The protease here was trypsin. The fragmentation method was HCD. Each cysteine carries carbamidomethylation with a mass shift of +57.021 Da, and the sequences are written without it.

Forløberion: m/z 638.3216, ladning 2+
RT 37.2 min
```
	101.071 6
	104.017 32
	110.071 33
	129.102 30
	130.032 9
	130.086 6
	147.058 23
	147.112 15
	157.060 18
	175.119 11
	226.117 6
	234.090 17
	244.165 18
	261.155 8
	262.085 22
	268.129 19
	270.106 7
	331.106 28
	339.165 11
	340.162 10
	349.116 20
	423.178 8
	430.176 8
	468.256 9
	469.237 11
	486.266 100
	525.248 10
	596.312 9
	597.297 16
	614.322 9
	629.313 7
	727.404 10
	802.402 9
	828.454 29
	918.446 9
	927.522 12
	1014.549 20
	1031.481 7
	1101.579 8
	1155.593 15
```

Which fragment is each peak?
* 147.112 = y_1
* 261.155 = y_2
* 486.266 = y_5
* 614.322 = y_6
* 727.404 = y_7
* 828.454 = y_8
* 927.522 = y_9
* 1014.549 = y_10
* 262.085 = b_2
* 349.116 = b_3
* 129.102 = y_1-H2O
* 130.086 = y_1-NH3
* 469.237 = y_5-NH3
* 597.297 = y_6-NH3
* 331.106 = b_3-H2O
* 430.176 = b_4-H2O
* 234.090 = a_2
* 629.313 = precursor-H2O^2
* 226.117 = internal QP
* 340.162 = internal PGAN
* 101.071 = Imm-Q

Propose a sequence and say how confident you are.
{"CTSVTLQPGANK": "very high"}